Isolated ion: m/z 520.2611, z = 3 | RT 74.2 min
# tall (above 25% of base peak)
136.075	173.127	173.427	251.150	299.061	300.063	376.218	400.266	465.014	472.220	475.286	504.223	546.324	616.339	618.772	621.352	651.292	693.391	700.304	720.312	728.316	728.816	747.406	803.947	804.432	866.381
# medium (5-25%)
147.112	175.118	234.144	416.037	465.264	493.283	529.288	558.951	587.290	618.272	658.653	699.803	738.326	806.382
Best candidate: RM[Oxidation]EAFSQFAVAASK
Confidence: firm
Other candidates: none
Mods: oxidation on M2
Calculated mass: 1557.7610 Da
Error: +0.3 ppm
Order not fixed by the main ion series: R1-A4
Interpreted peaks: {"y1+": 147.112, "y2+": 234.144, "y4+": 376.218, "y5+": 475.286, "b4+": 504.223, "y6+": 546.324, "b5-CH4SO+": 587.290, "b5+": 651.292, "y7+": 693.391, "b6-H2O+": 720.312, "b6+": 738.326, "b7+": 866.381}

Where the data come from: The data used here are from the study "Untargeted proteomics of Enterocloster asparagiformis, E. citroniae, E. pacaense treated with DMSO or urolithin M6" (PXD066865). Experimental condition: material: cell lysate; treatment: vehicle (DMSO); time: 4 h. Enzyme used for proteolysis: trypsin. Acquisition was done on Orbitrap Fusion.